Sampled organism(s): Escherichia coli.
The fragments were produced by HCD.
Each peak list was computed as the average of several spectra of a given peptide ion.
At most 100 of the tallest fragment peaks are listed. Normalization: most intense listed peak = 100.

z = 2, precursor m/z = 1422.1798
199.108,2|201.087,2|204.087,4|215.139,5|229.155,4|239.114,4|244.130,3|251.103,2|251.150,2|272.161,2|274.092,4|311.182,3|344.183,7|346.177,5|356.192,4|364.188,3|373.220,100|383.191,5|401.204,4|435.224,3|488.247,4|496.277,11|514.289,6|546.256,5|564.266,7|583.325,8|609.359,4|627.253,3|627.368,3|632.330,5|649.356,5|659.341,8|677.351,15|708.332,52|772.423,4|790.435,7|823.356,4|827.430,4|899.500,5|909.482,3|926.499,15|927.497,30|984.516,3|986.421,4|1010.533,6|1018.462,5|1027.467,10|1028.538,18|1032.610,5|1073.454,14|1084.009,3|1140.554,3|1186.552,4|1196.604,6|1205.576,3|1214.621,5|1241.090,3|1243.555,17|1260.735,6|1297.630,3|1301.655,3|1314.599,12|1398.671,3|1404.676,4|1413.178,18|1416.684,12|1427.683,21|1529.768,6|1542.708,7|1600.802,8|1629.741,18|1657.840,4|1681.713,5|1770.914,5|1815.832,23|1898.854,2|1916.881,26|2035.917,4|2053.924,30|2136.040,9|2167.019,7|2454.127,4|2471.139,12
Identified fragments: 373.220 = y3 +PTR; 488.247 = y4 +D; 708.332 = y6 +GY; 823.356 = y7 +D; 986.421 = y8 +Y; 1073.454 = y9 +S; 1243.555 = y11 +GL; 1314.599 = y12 +A; 1427.683 = y13 +L; 1542.708 = y14 +D; 1629.741 = y15 +S; 1815.832 = y16 +W; 1916.881 = y17 +T; 2053.924 = y18 +H; 1027.467 = y18^2; 2167.019 = y19 +I; 1084.009 = y19^2; 1140.554 = y20^2 +L; 251.103 = b2 +YS; 364.188 = b3 +L; 435.224 = b4 +A; 564.266 = b5 +E; 677.351 = b6 +L; 790.435 = b7 +I; 927.497 = b8 +H; 1028.538 = b9 +T; 1214.621 = b10 +W; 1301.655 = b11 +S; 1416.684 = b12 +D; 1529.768 = b13 +L; 1600.802 = b14 +A; 1657.840 = b15 +G; 1770.914 = b16 +L; 2136.040 = b19 +SYD; 2471.139 = b22 +GYD; 356.192 = y3-NH3; 1898.854 = y17-H2O; 2035.917 = y18-H2O; 1018.462 = y18-H2O^2; 346.177 = b3-H2O; 546.256 = b5-H2O; 659.341 = b6-H2O; 772.423 = b7-H2O; 909.482 = b8-H2O; 1010.533 = b9-H2O; 1196.604 = b10-H2O; 1398.671 = b12-H2O; 649.356 = a6; 899.500 = a8; 1413.178 = p-H2O^2; 199.108 = internal PT; 201.087 = internal AE; 239.114 = internal HT; 251.150 = internal IH; 272.161 = internal SLA; 401.204 = internal SLAE
Proposed peptide: YSLAELIHTWSDLAGLSYDGYDPTR - 0.99
Mods: none
Chemical formula: C129H187N31O42
Calculated mass: 2842.3450 Da
Matched intensity: 82%
Cleavages seen: 20 of 24
Source protein: Phosphoethanolamine transferase EptC (eptC, P0CB39)
Order not shown by the fragments: Y1-S2, G20-Y21, P23-R25